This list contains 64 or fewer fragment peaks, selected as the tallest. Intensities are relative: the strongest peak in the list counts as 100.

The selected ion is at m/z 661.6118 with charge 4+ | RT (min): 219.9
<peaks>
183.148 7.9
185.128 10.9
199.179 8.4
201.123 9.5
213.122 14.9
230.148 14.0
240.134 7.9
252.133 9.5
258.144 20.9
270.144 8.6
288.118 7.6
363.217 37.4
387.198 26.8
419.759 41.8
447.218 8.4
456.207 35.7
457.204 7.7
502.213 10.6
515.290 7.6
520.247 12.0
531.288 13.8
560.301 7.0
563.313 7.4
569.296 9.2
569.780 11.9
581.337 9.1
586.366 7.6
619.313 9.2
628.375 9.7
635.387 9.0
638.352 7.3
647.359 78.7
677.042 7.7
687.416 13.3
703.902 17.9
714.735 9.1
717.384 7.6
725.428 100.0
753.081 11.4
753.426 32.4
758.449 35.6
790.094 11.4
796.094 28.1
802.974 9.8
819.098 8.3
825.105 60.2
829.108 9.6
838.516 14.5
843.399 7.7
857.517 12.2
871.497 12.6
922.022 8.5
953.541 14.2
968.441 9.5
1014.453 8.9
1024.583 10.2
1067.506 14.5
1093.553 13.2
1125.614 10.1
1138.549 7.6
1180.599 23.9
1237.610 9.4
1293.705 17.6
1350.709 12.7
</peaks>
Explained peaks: 387.20 y3; 515.29 y4; 628.38 y5; 725.43 y6; 363.22 y6++; 838.52 y7; 419.76 y7++; 953.54 y8; 1024.58 y9; 1125.61 y10; 563.31 y10++; 1293.71 y12; 647.36 y12++; 703.90 y13++; 753.43 y14++; 802.97 y15++; 871.50 y16++; 581.34 y16+++; 922.02 y17++; 677.04 y18+++; 714.74 y19+++; 796.09 y21+++; 825.11 y22+++; 258.14 b2; 502.21 b4; 520.25 b8++; 1138.55 b9; 569.78 b9++; 1237.61 b10; 619.31 b10++; 1350.71 b11; 753.08 b20+++; 638.35 y12-H2O++; 240.13 b2-H2O; 230.15 a2; 252.13 internal PAT-H2O; 270.14 internal PAT; 288.12 internal TAD; 456.21 internal PATAD
Leading candidate: [Carbamidomethyl]-ISEDLWTHVVLPATADLPLKPDR - 45% or ISE[Carbamidomethyl]DLWTHVVLPATADLPLKPDR - 10% or ISED[Carbamidomethyl]LWTHVVLPATADLPLKPDR - 10%
The site of the modification is ambiguous.
Measured neutral mass: 2642.418 Da

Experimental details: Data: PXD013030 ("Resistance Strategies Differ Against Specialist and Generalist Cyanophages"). Experimental condition: organism: Synechococcus; treatment: cyanophage infection. The sample was digested using trypsin. Instrument: Q Exactive, HCD.